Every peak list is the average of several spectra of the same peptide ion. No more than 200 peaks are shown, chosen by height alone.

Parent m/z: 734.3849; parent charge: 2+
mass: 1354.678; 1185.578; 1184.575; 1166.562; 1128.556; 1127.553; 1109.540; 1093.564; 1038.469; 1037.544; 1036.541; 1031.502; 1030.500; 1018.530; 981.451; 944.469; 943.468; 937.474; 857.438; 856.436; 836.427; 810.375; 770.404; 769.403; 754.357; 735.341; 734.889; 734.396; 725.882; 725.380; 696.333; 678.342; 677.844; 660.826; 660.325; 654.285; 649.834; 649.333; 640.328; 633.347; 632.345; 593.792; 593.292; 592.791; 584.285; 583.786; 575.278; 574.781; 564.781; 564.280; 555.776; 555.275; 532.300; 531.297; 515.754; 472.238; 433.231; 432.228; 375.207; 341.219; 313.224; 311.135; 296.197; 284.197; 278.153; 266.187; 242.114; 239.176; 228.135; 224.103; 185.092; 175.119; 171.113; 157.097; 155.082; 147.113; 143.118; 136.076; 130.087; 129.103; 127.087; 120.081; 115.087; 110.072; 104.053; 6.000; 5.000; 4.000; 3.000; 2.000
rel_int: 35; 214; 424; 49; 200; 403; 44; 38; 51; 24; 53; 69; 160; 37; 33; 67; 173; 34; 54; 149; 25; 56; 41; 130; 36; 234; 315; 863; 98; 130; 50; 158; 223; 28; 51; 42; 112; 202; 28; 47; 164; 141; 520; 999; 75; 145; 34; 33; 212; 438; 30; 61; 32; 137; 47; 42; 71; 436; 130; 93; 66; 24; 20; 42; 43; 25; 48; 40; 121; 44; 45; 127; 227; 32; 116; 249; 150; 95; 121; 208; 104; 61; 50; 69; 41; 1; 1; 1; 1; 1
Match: IGIGPSSSHTVGPMK (0.99)
Mods: none; Formula: C63H106N18O20S; Calculated monoisotopic mass: 1466.7551 Da; Share of listed intensity explained: 90%; Cleavages seen: 14 of 14
Fragment assignments:
104.05 → immonium M
110.07 → immonium H
127.09 → internal-GP-CO
129.10 → y1-H2O
130.09 → y1-NH3
143.12 → a2
147.11 → y1
155.08 → internal-GP
157.10 → internal-VG
171.11 → b2
185.09 → internal-PS
224.10 → internal-GPS-H2O
228.14 → internal-GIG
242.11 → internal-GPS
266.19 → b3-H2O
278.15 → y2
284.20 → b3
313.22 → a4
341.22 → b4
375.21 → y3
432.23 → y4
433.23 → y4 isotope
472.24 → y9(2+)
515.75 → y10(2+)
531.30 → y5
532.30 → y5 isotope
555.28 → y11-H2O(2+)
555.78 → y11-H2O(2+) isotope
564.28 → y11(2+)
564.78 → y11(2+) isotope
583.79 → y12-H2O(2+)
584.29 → y12-H2O(2+) isotope
592.79 → y12(2+)
593.29 → y12(2+) isotope
593.79 → y12(2+) 2nd isotope
632.35 → y6
633.35 → y6 isotope
640.33 → y13-H2O(2+)
649.33 → y13(2+)
649.83 → y13(2+) isotope
677.84 → y14(2+)
678.34 → y14(2+) isotope
725.38 → precursor-H2O(2+)
725.88 → precursor-H2O(2+) isotope
734.40 → precursor(2+)
734.89 → precursor(2+) isotope
769.40 → y7
770.40 → y7 isotope
836.43 → b9
856.44 → y8
857.44 → y8 isotope
937.47 → b10
943.47 → y9
944.47 → y9 isotope
1018.53 → b11-H2O
1030.50 → y10
1031.50 → y10 isotope
1036.54 → b11
1037.54 → b11 isotope
1093.56 → b12
1109.54 → y11-H2O
1127.55 → y11
1128.56 → y11 isotope
1166.56 → y12-H2O
1184.58 → y12
1185.58 → y12 isotope
1354.68 → y14

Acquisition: The biological source of the sample is Escherichia coli. Fragmentation type: HCD.